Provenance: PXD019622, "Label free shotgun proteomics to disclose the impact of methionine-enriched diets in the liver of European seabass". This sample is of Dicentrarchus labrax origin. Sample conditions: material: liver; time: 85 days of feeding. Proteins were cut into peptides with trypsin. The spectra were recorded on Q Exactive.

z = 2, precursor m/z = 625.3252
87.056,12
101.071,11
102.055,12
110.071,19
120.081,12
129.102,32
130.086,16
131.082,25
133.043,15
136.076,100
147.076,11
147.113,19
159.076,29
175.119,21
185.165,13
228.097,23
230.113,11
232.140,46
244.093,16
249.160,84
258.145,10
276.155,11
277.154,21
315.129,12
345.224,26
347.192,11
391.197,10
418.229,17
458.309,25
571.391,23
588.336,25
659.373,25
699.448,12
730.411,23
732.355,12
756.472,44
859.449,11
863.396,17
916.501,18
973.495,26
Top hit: YLNEAAGLAAEK
Estimated probability: 0.99
Chemical formula: C55H88N14O19; Matched intensity: 54%; Bond coverage: 9 of 11; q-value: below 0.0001; Protein: 5'-3' exoribonuclease 1 (xrn1, A0A8P4K9E8); Protein positions: 370-381; Taxon: Dicentrarchus labrax; Measured neutral mass: 1248.636 Da; Order not fixed by the main ion series: Y1-L2, G7-L8
Peak labels:
| m/z | ion |
|---|---|
| 147.113 | y1 |
| 276.155 | y2 |
| 347.192 | y3 |
| 418.229 | y4 |
| 588.336 | y6 |
| 659.373 | y7 |
| 730.411 | y8 |
| 859.449 | y9 |
| 973.495 | y10 |
| 277.154 | b2 |
| 391.197 | b3 |
| 129.102 | y1-H2O |
| 130.086 | y1-NH3 |
| 258.145 | y2-H2O |
| 249.160 | a2 |
| 244.093 | int(NE) |
| 315.129 | int(NEA) |
| 87.056 | imm. N |
| 102.055 | imm. E |
| 136.076 | imm. Y |